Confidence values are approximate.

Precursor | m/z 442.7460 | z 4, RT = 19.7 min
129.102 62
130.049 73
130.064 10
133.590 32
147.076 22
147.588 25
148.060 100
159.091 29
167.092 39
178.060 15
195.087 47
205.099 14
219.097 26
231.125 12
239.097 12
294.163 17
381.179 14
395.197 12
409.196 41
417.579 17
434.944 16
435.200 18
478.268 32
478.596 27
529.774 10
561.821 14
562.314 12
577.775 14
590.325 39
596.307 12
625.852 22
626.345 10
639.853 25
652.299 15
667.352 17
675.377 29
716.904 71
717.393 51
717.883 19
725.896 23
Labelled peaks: 129.102 (a2), 130.049 (y1-H2O), 148.060 (y1), 167.092 (int(HG-CO)), 195.087 (int(HG)), 219.097 (y2), 561.821 (b11++), 562.314 (b11++ isotope), 590.325 (b12++), 639.853 (b13++), 675.377 (b14++), 716.904 (b15-H2O++), 717.393 (b15-NH3++), 717.883 (b15-NH3++ isotope), 725.896 (b15++)
Candidate: VGSKTKEGVVHGVATVAE
How sure: good
Elemental formula: C76H130N22O26 | Protein: Alpha-synuclein (SNCA, P37840) | Position in protein: 40-57 | Organism: Homo sapiens | Order not fixed by the main ion series: V1-H11

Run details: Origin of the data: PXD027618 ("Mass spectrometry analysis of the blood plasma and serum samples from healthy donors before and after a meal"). Sample from Homo sapiens. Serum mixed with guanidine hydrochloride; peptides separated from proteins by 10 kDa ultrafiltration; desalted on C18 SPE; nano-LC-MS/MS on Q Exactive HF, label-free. Sample details: material: blood serum; clinical group: healthy; extract: endogenous peptides (below 10 kDa ultrafiltrate, C18 desalted). No enzymatic digestion preceded the measurement of these peptides. Note that the instrument was Q Exactive HF.